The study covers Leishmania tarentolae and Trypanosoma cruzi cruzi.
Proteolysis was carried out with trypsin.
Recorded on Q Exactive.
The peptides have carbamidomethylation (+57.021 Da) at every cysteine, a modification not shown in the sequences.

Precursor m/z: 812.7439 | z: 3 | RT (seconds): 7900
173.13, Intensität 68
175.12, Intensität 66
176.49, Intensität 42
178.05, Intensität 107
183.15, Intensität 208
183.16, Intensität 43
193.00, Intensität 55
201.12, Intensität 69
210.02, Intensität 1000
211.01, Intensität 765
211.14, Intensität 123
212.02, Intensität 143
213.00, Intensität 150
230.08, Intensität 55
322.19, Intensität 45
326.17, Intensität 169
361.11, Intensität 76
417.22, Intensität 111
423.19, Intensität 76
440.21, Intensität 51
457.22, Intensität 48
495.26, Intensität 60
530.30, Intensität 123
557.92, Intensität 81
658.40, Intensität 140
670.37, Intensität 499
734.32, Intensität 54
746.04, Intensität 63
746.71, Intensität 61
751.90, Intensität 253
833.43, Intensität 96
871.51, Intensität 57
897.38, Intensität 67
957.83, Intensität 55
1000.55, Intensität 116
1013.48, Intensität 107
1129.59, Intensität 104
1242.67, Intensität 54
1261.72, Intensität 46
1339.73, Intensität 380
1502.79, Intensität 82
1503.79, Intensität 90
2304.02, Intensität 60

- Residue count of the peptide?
  The peptide has 21 residues.

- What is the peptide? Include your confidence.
  LSPLDNMYYPLEENVKLNAGR
Assignment confidence: very high, 99%
Not ruled out: none

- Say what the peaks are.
  y1	175.12
y4	417.22
y5	530.30
y6	658.40
y8	871.51
y9	1000.55
y10	1129.59
y12	1339.73
y12^2	670.37
y13	1502.79
y13^2	751.90
y14^2	833.43
y17^2	1013.48
y19^3	746.04
b2	201.12
a2	173.13
PLD internal	326.17
DNM internal	361.11
PLDN internal	440.21
y13 iso1	1503.79